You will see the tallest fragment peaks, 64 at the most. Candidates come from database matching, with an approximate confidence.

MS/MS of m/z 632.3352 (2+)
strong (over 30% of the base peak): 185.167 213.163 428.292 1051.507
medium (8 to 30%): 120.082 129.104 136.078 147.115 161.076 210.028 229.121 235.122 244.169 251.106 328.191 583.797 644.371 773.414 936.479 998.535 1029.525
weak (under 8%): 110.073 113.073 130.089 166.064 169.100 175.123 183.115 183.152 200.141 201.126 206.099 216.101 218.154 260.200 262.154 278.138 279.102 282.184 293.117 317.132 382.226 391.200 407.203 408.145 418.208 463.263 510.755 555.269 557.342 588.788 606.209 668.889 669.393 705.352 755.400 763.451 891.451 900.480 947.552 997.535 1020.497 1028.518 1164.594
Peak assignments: y1 +K = 147.115, y2 +I = 260.200, y4 +PA = 428.292, y5 +E = 557.342, y6 +S = 644.371, y7 +E = 773.414, y8 +Y = 936.479, y9 +D = 1051.507, y10 +L = 1164.594, b2 +VL = 213.163, b3 +D = 328.191, y1-H2O = 129.104, y1-NH3 = 130.089, y7-H2O = 755.400, a2 = 185.167, internal-PA = 169.100, internal-DY-CO = 251.106, internal-DY = 279.102, internal-PAI = 282.184, internal-YE = 293.117, internal-DYE = 408.145, imm Y = 136.078
Best candidate: VLDYESEPAIK (0.99)
Calculated mass: 1262.6394 Da
Backbone bonds with an ion: 9 of 10
Order taken from the database: P8-A9
Looks chimeric with: LDTNNPIKPVFVHENR, charge 3, m/z 631.68; its peaks: b2 = 229.121, y3 = 418.208, y4 = 555.269, y7 = 900.480, y8 = 997.535

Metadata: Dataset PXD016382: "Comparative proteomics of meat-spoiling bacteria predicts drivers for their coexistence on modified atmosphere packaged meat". Sample conditions: material: bacterial cells; medium: meat simulation medium; time: exponential growth phase. Peptides were produced with trypsin as the protease. These are HCD spectra acquired on Q Exactive HF-X.